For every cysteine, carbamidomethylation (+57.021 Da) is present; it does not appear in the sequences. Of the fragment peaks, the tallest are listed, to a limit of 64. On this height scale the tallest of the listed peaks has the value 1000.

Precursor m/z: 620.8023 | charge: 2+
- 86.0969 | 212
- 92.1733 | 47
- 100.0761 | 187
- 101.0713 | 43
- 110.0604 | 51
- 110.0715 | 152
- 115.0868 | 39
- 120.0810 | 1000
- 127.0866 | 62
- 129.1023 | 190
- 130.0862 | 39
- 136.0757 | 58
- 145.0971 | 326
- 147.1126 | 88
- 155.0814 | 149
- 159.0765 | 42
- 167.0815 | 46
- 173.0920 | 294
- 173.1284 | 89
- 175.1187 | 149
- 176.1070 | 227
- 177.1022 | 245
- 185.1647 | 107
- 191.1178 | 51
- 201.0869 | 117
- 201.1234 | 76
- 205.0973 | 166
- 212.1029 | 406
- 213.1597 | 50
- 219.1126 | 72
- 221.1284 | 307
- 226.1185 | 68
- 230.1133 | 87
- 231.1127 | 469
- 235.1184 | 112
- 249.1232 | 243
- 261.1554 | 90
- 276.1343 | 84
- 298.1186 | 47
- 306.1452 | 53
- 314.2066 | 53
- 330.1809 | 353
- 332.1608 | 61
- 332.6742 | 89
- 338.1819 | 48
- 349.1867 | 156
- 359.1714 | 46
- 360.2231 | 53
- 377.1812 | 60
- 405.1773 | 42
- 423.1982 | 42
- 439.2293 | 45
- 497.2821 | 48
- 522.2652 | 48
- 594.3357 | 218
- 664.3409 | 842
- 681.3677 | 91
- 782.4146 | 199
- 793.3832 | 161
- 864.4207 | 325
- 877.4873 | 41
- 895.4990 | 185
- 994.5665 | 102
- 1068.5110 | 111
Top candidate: ATGFAEPQTYR
Match confidence: high
PTMs: none | Elemental formula: C55H81N15O18 | Monoisotopic mass: 1239.5884 Da | Error: +1.3 ppm | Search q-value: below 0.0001 | Precursor neutral mass: 1239.590 Da | Order taken from the database: A1-T2, P7-Q8
Assignments:
- 120.0810: imm(F)
- 664.3409: y(5)
- 212.1029: b(3)-H2O
- 145.0971: a(2)
- 864.4207: y(7)
- 173.0920: b(2)
- 177.1022: internal-GF-CO
- 205.0973: internal-GF
- 793.3832: y(6)
- 349.1867: a(4)
- 155.0814: b(2)-H2O
- 175.1187: y(1)
- 201.0869: internal-AE
- 1068.5110: y(9)
- 332.6742: y(5)++
- 230.1133: b(3)
- 276.1343: internal-GFA
- 219.1126: internal-FA
- 226.1185: internal-PQ
- 377.1812: b(4)
- 136.0757: imm(Y)
- 306.1452: internal-TGF
- 191.1178: internal-FA-CO
- 338.1819: y(2)
- 359.1714: b(4)-H2O
- 439.2293: y(3)
- 101.0713: imm(Q)
- 159.0765: internal-TG
- 405.1773: internal-GFAE

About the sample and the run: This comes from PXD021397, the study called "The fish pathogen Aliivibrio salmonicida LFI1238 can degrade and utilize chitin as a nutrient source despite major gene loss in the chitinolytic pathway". The biological material was derived from Aliivibrio salmonicida LFI1238. Experimental condition: strain: LFI1238; medium: minimal medium with 1% beta-chitin as sole carbon source; time: mid-exponential phase. Protease: trypsin. The measurements used Q Exactive as the mass spectrometer and HCD for fragmentation.